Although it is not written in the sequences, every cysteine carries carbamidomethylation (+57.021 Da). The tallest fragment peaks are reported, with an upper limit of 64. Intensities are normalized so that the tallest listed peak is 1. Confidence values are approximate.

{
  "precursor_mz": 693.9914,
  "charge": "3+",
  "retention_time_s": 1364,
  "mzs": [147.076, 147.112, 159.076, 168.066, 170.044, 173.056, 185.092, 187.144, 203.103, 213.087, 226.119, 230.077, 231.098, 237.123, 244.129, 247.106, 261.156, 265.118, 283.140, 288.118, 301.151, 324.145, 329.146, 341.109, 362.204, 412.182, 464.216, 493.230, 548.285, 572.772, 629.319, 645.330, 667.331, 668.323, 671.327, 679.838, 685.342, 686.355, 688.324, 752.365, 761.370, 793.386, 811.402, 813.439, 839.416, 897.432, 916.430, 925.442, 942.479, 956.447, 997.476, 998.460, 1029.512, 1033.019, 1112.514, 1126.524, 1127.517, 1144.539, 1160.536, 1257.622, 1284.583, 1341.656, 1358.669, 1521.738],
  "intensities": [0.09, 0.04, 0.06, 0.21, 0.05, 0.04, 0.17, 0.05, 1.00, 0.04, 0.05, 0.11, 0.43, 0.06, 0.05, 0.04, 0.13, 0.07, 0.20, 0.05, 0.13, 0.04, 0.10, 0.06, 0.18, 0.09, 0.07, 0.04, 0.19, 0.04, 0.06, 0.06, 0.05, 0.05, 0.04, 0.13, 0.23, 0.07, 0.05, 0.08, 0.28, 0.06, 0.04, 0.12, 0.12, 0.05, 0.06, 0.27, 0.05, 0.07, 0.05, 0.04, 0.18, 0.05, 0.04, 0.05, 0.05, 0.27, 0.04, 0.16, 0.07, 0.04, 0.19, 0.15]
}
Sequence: TEGDGVYTLN(deam)SEKHWTNK
Reliability: 99%
Modified residues: deamidation on N10
Elemental formula: C90H134N24O33
Matched intensity: 73%
Bond coverage: 15 of 17
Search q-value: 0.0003
Neutral mass: 2078.952 Da
Residues whose order the peaks leave open: T1-E2, G5-V6
Peak annotations:
- y1, 147.112
- GD internal, 173.056
- a2, 203.103
- b2-H2O, 213.087
- GDG internal, 230.077
- b2, 231.098
- YT-CO internal, 237.123
- y2-NH3, 244.129
- YT-H2O internal, 247.106
- y2, 261.156
- YT internal, 265.118
- b3, 288.118
- HW internal, 324.145
- GDGV internal, 329.146
- y3, 362.204
- YTLN(deam) internal, 493.230
- y4, 548.285
- y9²⁺, 572.772
- y10²⁺, 629.319
- y5-H2O, 667.331
- y11-NH3²⁺, 671.327
- y11²⁺, 679.838
- y5, 685.342
- prec-NH3³⁺, 688.324
- y12-H2O²⁺, 752.365
- y12²⁺, 761.370
- y6, 813.439
- y14²⁺, 839.416
- y16-H2O²⁺, 916.430
- y16²⁺, 925.442
- y7, 942.479
- y8, 1029.512
- y9-H2O, 1126.524
- y9-NH3, 1127.517
- y9, 1144.539
- y10, 1257.622
- y11-NH3, 1341.656
- y11, 1358.669
- y12, 1521.738

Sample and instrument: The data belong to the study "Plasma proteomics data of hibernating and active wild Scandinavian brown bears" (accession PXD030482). Sample organism: Ursus arctos arctos. Digested with trypsin. Spectra were recorded on Q Exactive HF using HCD fragmentation.